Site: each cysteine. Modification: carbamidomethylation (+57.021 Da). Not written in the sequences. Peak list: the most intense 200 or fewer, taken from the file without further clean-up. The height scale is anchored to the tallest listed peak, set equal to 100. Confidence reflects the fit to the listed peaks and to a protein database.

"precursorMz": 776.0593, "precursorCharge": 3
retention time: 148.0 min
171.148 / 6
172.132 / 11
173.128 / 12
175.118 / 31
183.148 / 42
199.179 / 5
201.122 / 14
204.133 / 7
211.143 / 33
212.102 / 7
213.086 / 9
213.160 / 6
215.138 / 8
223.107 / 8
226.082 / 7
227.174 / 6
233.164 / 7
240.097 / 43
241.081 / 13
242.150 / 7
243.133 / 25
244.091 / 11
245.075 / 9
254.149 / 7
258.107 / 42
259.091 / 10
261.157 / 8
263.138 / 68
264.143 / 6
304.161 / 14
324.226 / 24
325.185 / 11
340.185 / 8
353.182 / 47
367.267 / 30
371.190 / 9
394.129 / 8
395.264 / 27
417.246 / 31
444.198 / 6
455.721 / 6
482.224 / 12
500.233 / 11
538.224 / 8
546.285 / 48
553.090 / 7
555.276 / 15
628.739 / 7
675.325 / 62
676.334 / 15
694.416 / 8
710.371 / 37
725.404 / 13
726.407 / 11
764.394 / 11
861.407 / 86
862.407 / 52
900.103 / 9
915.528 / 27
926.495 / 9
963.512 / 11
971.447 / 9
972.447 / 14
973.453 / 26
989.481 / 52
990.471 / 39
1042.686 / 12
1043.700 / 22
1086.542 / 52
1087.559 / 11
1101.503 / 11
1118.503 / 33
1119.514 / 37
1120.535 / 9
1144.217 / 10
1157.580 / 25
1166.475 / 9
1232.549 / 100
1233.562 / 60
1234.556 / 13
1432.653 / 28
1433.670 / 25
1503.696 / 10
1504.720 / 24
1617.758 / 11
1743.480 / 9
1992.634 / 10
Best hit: EQIEPILASLNEQWEELER
ID confidence: high, 99%
Chemical formula: C102H160N26O36 | Calculated monoisotopic mass: 2325.1489 Da | Error: +3.1 ppm | Bonds covered: 14 of 18 | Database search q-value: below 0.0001 | Taxon: Mytilus edulis | Order taken from the database: E1-Q2, P5-I6, S9-L10, E12-Q13
Peak identities:
173.13: internal SL-CO
175.12: y1
183.15: internal PI-CO
199.18: internal IL-CO
201.12: internal SL
211.14: internal PI
215.14: internal IE-CO
226.08: internal NE-H2O
227.17: internal IL
240.10: b2-H2O
241.08: b2-NH3
242.15: internal QI
243.13: internal IE
244.09: internal NE
258.11: b2
259.09: internal EE
304.16: y2
324.23: internal PIL
340.19: internal IEP
353.18: b3-H2O
371.19: b3
395.26: internal PILA
417.25: y3
482.22: b4-H2O
500.23: b4
546.29: y4
675.33: y5
676.33: y5 isotope
710.37: b6
861.41: y6
862.41: y6 isotope
963.51: b9-H2O
971.45: y7-H2O
972.45: y7-NH3
1118.50: y8
1119.51: y8 isotope
1232.55: y9
1233.56: y9 isotope
1234.56: y9 2nd isotope
1432.65: y11
1503.70: y12

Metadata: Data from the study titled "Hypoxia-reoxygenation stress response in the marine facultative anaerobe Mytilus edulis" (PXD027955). Sampled organism(s): Mytilus edulis. Experimental condition: material: digestive gland mitochondria; extract: phosphoprotein enrichment; treatment: normoxic control. Enzymatic digestion was performed using trypsin. Mass spectrometer used: Q Exactive.